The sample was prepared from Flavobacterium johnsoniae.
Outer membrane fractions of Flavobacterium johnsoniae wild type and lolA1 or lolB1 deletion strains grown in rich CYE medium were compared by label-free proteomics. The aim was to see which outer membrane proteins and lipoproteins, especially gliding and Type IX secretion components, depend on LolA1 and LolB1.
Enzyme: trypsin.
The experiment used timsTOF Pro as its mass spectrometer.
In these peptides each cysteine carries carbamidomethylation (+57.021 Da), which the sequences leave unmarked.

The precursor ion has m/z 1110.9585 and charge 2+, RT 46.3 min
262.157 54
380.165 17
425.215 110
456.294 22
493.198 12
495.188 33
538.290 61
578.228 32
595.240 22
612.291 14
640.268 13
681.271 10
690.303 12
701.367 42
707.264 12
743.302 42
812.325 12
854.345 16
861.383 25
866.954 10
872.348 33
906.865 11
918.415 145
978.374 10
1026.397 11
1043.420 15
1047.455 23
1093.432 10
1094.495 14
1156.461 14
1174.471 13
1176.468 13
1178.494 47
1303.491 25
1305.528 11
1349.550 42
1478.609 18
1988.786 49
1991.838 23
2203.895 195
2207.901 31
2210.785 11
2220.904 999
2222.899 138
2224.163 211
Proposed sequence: TMFDTFEGNMEGCYLYSR
ID confidence: 0.99
Modified residues: only the fixed ones | Bond coverage: 12 of 17 | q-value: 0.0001 | Observed mass: 2219.902 Da | Residues whose order the peaks leave open: T1-M2, T5-F6, G8-N9, Y16-R18
Matched peaks:
2220.90 → precursor
918.42 → y7
425.22 → y3
538.29 → y4
1988.79 → y16
1178.49 → y9
1349.55 → y11
743.30 → b6
701.37 → y5
495.19 → b4
872.35 → b7
578.23 → b5-H2O
1303.49 → b11
861.38 → y6
1047.46 → y8
1478.61 → y12
380.17 → b3
854.35 → b7-H2O
1043.42 → b9
1156.46 → b10-H2O
1174.47 → b10
1026.40 → b9-NH3